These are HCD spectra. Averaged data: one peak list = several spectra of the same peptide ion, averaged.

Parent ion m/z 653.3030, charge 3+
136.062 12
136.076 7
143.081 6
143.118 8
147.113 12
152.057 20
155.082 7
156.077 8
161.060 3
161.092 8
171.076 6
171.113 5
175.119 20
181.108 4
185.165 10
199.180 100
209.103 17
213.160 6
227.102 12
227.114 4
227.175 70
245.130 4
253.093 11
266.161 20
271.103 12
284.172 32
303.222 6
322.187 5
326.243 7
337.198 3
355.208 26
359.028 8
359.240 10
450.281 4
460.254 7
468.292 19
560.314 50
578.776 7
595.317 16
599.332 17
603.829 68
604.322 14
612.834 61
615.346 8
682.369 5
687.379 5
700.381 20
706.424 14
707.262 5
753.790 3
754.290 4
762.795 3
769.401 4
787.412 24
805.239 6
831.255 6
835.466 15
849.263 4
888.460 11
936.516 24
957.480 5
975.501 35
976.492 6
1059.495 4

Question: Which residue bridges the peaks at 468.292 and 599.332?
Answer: Gap 131.040: methionine (M), residue mass 131.040.

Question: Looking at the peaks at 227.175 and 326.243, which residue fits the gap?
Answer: Gap 99.068: valine (V), residue mass 99.068.

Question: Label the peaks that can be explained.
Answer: y1 147.113, y2 284.172, y3 355.208, y4 468.292, y5 599.332, y6 700.381, y7 787.412, y8 888.460, b2 227.175, b3 326.243, y2-H2O 266.161, y3-H2O 337.198, y4-H2O 450.281, y6-H2O 682.369, y7-H2O 769.401, y9-H2O 957.480, a2 199.180, internal VA-CO 143.118, internal VA 171.113, internal AH-CO 181.108, internal LV-CO 185.165, internal AH 209.103, internal LV 213.160, internal MI 245.130, internal IAH 322.187

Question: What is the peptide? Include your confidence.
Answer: {"ILVAC[+57.0215]GT[+79.9663]GMSTSTMIAHK": "probable, 90%", "ILVAC[+57.0215]GTGMS[+79.9663]TSTMIAHK": "unlikely, 5%"}
Same sequence; the site is what is uncertain.

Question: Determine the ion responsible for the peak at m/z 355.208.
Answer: m/z 355.208 is y3: the last 3 residues (AHK), charge 1+.

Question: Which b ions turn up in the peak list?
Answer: b2 and b3.

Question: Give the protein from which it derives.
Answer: Putative phosphotransferase enzyme IIB component SgcB (sgcB, P58035), residues 4 to 21.

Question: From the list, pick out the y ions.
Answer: y1, y2, y3, y4, y5, y6, y7 and y8.